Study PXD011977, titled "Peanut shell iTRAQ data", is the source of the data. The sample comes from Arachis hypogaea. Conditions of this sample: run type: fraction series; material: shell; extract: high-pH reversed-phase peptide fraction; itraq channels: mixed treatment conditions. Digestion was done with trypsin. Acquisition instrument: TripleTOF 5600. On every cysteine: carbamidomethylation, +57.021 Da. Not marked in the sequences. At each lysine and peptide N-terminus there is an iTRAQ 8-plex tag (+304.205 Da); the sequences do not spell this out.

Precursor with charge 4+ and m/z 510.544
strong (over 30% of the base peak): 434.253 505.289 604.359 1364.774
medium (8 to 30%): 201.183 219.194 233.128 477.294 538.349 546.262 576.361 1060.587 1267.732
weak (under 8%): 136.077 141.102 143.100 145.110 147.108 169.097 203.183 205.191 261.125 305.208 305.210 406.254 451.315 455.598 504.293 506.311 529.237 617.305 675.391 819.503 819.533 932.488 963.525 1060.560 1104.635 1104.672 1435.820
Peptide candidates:
  EAVAPYERPALSK	0.99
Modified residues: only the fixed ones | Chemical formula: C78[13C]14H151N23[15N]2O26 | Monoisotopic mass: 2038.1672 Da | Protein's organism: Arachis hypogaea | Precursor neutral mass: 2038.147 Da
Identified fragments: 451.315: y1; 538.349: y2; 819.533: y5; 1104.672: y7; 1267.732: y8; 1364.774: y9; 455.598: y9(3+); 1435.820: y10; 434.253: b1; 505.289: b2; 604.359: b3; 675.391: b4; 406.254: a1; 477.294: a2; 576.361: a3; 141.102: int AP-CO; 169.097: int AP; 233.128: int PY-CO; 261.125: int PY; 546.262: int PYER; 136.077: immonium Y; 305.210: cleaved tag